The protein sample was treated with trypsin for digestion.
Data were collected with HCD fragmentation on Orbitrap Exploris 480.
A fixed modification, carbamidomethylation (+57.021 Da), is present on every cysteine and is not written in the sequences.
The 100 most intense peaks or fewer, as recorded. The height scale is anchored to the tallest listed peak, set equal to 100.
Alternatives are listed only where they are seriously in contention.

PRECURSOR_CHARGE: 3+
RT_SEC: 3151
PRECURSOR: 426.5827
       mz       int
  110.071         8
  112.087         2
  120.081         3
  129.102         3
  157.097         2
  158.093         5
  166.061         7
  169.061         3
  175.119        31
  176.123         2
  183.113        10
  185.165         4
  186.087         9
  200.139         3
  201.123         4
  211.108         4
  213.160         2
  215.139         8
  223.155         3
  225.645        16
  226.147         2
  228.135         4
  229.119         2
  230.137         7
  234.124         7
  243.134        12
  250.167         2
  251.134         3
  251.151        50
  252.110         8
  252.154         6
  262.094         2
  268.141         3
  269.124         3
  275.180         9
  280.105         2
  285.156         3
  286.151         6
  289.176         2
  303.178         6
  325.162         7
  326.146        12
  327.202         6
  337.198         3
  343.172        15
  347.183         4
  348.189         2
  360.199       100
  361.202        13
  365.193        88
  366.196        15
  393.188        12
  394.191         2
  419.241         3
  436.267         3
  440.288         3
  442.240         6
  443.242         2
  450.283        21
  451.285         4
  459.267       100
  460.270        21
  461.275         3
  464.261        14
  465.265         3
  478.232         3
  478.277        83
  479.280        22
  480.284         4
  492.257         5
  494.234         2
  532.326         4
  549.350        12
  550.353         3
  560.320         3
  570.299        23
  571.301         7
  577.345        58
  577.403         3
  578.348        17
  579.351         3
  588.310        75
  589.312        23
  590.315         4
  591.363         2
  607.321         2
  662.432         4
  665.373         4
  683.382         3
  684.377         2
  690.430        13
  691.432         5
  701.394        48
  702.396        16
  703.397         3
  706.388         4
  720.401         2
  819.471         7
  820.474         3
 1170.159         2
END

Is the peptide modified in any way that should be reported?
No, there is none to report.

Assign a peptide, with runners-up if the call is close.
IHNIVLEVGQR - near certain, 99%

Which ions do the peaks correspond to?
* 110.071 = imm H
* 112.087 = imm R-NH3
* 129.102 = int. VG-CO
* 157.097 = int. VG
* 158.093 = y1-NH3
* 175.119 = y1
* 176.123 = y1 13C
* 185.165 = int. IV-CO
* 186.087 = int. GQ
* 200.139 = int. NI-CO
* 201.123 = int. EV-CO
* 211.108 = int. EV-H2O
* 213.160 = int. IV
* 215.139 = int. LE-CO
* 223.155 = a2
* 228.135 = int. NI
* 229.119 = int. EV
* 230.137 = y4^2
* 243.134 = int. LE
* 251.151 = b2
* 252.110 = int. HN
* 252.154 = b2 13C
* 285.156 = int. VGQ
* 286.151 = y2-NH3
* 289.176 = b5^2
* 303.178 = y2
* 327.202 = int. NIV
* 337.198 = a3
* 343.172 = y3-NH3
* 347.183 = b3-H2O
* 360.199 = y3
* 361.202 = y3 13C
* 365.193 = b3
* 366.196 = b3 13C
* 440.288 = int. NIVL
* 442.240 = y4-NH3
* 443.242 = y4-NH3 13C
* 450.283 = a4
* 451.285 = a4 13C
* 459.267 = y4
* 460.270 = y4 13C
* 461.275 = y4 13C2
* 464.261 = int. HNIV
* 465.265 = int. HNIV 13C
* 478.277 = b4
* 479.280 = b4 13C
* 480.284 = b4 13C2
* 549.350 = a5
* 550.353 = a5 13C
* 560.320 = b5-NH3
* 570.299 = y5-H2O
* 571.301 = y5-H2O 13C
* 577.345 = b5
* 578.348 = b5 13C
* 579.351 = b5 13C2
* 588.310 = y5
* 589.312 = y5 13C
* 590.315 = y5 13C2
* 662.432 = a6
* 683.382 = y6-H2O
* 690.430 = b6
* 691.432 = b6 13C
* 701.394 = y6
* 702.396 = y6 13C
* 703.397 = y6 13C2
* 819.471 = b7
* 820.474 = b7 13C